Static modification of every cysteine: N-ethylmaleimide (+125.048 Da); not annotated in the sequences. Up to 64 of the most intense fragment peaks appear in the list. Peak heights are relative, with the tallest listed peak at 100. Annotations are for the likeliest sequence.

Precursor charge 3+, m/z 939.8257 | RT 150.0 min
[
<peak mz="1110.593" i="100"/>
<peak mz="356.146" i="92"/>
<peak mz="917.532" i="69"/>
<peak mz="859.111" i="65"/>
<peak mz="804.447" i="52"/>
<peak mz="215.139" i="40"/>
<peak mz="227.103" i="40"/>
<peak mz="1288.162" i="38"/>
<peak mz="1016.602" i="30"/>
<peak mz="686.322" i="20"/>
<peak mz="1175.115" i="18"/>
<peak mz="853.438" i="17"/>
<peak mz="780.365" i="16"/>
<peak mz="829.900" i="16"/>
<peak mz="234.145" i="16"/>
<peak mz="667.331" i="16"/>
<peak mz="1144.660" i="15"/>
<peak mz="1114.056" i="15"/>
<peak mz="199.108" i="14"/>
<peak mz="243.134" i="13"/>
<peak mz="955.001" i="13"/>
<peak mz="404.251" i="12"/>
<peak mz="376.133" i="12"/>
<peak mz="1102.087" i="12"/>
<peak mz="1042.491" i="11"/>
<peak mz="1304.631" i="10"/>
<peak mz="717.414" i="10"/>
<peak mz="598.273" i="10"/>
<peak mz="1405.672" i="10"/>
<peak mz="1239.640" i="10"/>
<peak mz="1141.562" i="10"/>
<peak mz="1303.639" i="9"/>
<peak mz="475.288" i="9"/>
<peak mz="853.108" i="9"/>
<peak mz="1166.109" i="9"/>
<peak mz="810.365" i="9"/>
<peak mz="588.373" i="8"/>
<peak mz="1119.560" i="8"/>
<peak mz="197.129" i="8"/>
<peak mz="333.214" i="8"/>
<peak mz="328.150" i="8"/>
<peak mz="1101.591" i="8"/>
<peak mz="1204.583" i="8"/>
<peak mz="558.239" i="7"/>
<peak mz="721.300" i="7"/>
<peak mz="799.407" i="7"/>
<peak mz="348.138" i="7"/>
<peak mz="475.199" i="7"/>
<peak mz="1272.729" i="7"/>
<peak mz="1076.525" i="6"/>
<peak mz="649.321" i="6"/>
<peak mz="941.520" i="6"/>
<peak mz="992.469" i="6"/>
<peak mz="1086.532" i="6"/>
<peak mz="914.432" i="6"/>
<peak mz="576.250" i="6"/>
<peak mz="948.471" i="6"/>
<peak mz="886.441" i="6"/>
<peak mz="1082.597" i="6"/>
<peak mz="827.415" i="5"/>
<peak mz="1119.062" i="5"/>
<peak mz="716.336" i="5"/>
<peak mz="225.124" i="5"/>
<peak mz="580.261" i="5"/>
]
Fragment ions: 234.145 is y2 | 333.214 is y3 | 404.251 is y4 | 475.288 is y5 | 588.373 is y6 | 717.414 is y7 | 804.447 is y8 | 917.532 is y9 | 1016.602 is y10 | 1144.660 is y11 | 1272.729 is y12 | 955.001 is y17++ | 1110.593 is y20++ | 1175.115 is y21++ | 1239.640 is y22++ | 1288.162 is y23++ | 859.111 is y23+++ | 243.134 is b2 | 598.273 is b5 | 1101.591 is y20-H2O++ | 1102.087 is y20-NH3++ | 1166.109 is y21-H2O++ | 225.124 is b2-H2O | 580.261 is b5-H2O | 215.139 is a2 | 199.108 is PT internal | 227.103 is PE internal | 328.150 is EPT internal | 356.146 is PEE internal | 667.331 is PEEPTI internal
Suggested sequence: ELPEEPTISKEYEQQVISELAAVSK
Conf.: 0.99
Alternative assignments: none close
PTMs: none
Theoretical neutral mass: 2816.4331 Da
Mass error: +7.9 ppm
Matched intensity: 71%
Bond coverage: 16 of 24
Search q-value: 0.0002
Taxon: Drosophila melanogaster
Measured neutral mass: 2816.455 Da

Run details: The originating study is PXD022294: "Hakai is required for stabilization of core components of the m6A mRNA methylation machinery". The sample was sourced from Drosophila melanogaster. Experimental condition: strain: S2R+; material: cells; silac mix: Hakai knockdown (heavy) vs lacZ control knockdown (light), forward. Digestion enzyme: trypsin. Setup: Q Exactive Plus, HCD.